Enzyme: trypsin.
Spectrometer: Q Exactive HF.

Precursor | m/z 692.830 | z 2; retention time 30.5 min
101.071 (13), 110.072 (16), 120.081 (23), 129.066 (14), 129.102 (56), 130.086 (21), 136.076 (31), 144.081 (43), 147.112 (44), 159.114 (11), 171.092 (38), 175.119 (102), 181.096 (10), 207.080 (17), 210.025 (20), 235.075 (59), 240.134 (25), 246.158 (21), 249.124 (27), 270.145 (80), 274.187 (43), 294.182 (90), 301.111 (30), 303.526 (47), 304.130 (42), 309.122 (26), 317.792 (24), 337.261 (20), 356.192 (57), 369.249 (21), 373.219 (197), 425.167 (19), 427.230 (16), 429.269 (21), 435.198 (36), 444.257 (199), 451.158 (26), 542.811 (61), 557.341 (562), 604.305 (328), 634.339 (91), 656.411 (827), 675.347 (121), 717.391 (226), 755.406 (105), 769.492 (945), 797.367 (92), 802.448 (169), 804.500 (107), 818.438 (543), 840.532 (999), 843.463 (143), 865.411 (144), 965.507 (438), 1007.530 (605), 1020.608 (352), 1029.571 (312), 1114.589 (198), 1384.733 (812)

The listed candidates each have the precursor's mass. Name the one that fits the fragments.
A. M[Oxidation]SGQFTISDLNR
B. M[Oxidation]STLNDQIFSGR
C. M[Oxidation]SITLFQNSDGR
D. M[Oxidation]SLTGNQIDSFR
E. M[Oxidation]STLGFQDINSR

Best fit: A
b and y ions matched in the spectrum: 6 for A, 2 for B, 2 for C, 2 for D and 3 for E.

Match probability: 99%
Annotated peaks: y7 at 818.438 | y8 at 965.507 | y5 at 604.305 | y6 at 717.391 | y1 at 175.119 | b2 at 235.075 | immonium F at 120.081 | a2 at 207.080 | immonium Q at 101.071
Further peaks fit a co-eluting peptide: AGDGPM[Oxidation]ALVLAPTR (2+), giving b2 at 129.066 | y3 at 373.219 | y4 at 444.257 | y5 at 557.341 | y6 at 656.411 | y7 at 769.492 | y8 at 840.532